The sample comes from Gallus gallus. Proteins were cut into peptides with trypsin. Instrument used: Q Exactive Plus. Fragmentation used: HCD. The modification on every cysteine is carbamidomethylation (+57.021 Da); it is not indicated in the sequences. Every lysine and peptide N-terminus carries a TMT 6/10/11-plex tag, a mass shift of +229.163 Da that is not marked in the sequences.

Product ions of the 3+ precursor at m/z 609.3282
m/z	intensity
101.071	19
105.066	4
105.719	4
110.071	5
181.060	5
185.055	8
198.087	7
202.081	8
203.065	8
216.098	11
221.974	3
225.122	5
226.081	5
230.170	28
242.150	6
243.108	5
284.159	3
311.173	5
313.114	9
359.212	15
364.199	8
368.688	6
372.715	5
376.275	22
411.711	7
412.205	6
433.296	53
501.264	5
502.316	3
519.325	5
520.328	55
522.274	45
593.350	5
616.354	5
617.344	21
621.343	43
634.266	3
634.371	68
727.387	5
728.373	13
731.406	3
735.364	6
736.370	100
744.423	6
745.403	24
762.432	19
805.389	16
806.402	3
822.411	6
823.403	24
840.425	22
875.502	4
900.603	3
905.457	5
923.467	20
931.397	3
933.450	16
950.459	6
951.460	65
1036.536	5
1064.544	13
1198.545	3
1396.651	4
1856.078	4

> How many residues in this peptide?
12 residues in total.

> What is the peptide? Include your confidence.
EYVDSQLQNSGK (high, 99%)

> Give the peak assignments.
376.275: y1, 433.296: y2, 520.328: y3, 634.371: y4, 762.432: y5, 359.212: b1, 522.274: b2, 621.343: b3, 736.370: b4, 823.403: b5, 951.460: b6, 1064.544: b7, 502.316: y3-H2O, 616.354: y4-H2O, 617.344: y4-NH3, 744.423: y5-H2O, 745.403: y5-NH3, 372.715: y5-H2O++, 805.389: b5-H2O, 933.450: b6-H2O, 593.350: a3, 923.467: a6, 185.055: int(DS-H2O), 198.087: int(SQ-H2O), 202.081: int(NS), 203.065: int(DS), 216.098: int(SQ), 242.150: int(QL), 243.108: int(QN), 101.071: imm(Q), 230.170: whole tag

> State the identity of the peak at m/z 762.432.
Peak at m/z 762.432, assigned y5: the last 5 residues (QNSGK), charge 1+.

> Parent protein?
Thioredoxin domain-containing protein 5 (RCJMB04_24o2, Q5ZIM7), residues 270 to 281 (not unique: other genes encoding it, 1).

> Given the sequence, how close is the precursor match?
Compared with the calculated m/z (609.3281), the error amounts to +0.2 ppm.

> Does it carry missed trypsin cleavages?
None present.